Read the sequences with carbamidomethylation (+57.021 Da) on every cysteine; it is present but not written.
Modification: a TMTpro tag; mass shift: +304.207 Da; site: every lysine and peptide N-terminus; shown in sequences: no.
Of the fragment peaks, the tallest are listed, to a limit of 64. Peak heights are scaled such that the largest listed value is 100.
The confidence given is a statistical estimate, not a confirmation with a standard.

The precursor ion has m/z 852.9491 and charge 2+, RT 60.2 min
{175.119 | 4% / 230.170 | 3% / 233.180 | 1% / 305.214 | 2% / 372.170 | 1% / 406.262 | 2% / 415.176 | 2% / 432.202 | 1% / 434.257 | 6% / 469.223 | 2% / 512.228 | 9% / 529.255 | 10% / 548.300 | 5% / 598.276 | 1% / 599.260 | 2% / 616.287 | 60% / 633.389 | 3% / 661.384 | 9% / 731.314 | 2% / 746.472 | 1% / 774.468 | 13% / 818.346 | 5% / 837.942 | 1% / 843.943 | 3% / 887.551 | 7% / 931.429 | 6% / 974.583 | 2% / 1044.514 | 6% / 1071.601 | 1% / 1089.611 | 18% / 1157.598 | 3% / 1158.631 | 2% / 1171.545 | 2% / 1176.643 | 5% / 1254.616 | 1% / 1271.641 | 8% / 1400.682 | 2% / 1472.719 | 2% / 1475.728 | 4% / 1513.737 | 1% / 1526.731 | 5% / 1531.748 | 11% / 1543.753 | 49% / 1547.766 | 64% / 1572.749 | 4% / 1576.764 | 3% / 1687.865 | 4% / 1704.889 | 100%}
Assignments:
ion	m/z
y1 +R	175.119
y3 +PC	432.202
y4 +P	529.255
y5 +S	616.287
y6 +D	731.314
y7 +S	818.346
y8 +L	931.429
y9 +L	1044.514
y10 +L	1157.598
y11 +N	1271.641
b1 +E	434.257
b2 +N	548.300
b3 +L	661.384
b4 +L	774.468
b5 +L	887.551
b6 +S	974.583
b7 +D	1089.611
b8 +S	1176.643
y3-NH3	415.176
y4-NH3	512.228
y5-H2O	598.276
y5-NH3	599.260
y11-NH3	1254.616
b7-H2O	1071.601
b8-H2O	1158.631
a1	406.262
a3	633.389
a4	746.472
precursor-H2O^2	843.943
precursor	1704.889
whole tag	305.214
Ranked matches:
1. ENLLLSDSPPCR (prob. 99%)
Modifications: only the fixed ones
Chemical formula: C66[13C]7H122N18[15N]2O24S
Monoisotopic mass: 1703.8837 Da
Precursor mass error: -0.0 ppm
Share of listed intensity explained: 65%
Cleavages seen: 10 of 11
Protein: Rho-associated protein kinase 2 (Rock2, Q62868)
Taxon: Rattus norvegicus
Residues whose order the peaks leave open: P10-C11

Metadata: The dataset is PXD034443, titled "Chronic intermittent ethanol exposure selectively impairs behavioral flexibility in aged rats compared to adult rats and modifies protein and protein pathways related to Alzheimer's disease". The sample derives from Rattus norvegicus. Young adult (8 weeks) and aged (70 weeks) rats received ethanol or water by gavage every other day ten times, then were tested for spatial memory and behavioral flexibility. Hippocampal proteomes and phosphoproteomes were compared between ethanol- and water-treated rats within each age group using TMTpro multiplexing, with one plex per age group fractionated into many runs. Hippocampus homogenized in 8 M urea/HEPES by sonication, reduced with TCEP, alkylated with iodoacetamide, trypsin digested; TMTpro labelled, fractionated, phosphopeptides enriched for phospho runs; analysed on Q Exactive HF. Conditions of this sample: material: hippocampus; time: young adult (8 weeks old at start); tmt mix: ethanol gavage and water gavage rats; fraction: 21. The digesting enzyme was trypsin. Instrument for these spectra: Q Exactive HF.